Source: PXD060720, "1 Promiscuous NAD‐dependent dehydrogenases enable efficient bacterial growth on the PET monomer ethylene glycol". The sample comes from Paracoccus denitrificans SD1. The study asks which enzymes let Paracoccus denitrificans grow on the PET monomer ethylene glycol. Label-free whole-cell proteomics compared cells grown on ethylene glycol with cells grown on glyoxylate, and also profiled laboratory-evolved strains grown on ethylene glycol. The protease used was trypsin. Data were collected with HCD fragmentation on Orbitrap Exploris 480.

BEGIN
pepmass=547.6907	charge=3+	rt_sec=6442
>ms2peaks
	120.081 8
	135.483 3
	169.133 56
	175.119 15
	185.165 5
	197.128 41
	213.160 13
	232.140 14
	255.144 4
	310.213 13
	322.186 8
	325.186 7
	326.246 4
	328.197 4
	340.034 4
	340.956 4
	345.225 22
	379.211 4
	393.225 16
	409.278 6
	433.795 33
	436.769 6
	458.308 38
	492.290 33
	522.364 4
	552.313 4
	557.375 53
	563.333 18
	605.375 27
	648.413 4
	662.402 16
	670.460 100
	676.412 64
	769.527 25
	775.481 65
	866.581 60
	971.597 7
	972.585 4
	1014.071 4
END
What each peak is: 175.119 = y1, 232.140 = y2, 345.225 = y3, 458.308 = y4, 557.375 = y5, 670.460 = y6, 769.527 = y7, 866.581 = y8, 433.795 = y8 2+, 322.186 = b3, 393.225 = b4, 492.290 = b5, 605.375 = b6, 676.412 = b7, 775.481 = b8, 436.769 = b9 2+, 971.597 = b10, 328.197 = y3-NH3, 169.133 = internal-VP-CO, 185.165 = internal-VL-CO, 197.128 = internal-VP, 213.160 = internal-VL, 310.213 = internal-PVL, 326.246 = internal-LVL, 379.211 = internal-AHAV, 409.278 = internal-VPVL, 522.364 = internal-PVLVL
Leading candidate: IAHAVLAVPVLVLLGR - secure
PTMs: none
Molecular formula: C78H137N21O17
Monoisotopic mass: 1640.0501 Da
Matched intensity: 90%
Bonds covered: 13 of 15
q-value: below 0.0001
Protein match: Alpha/beta-hydrolase family protein (Pden_0644, A1AZR2)
Neutral mass: 1640.050 Da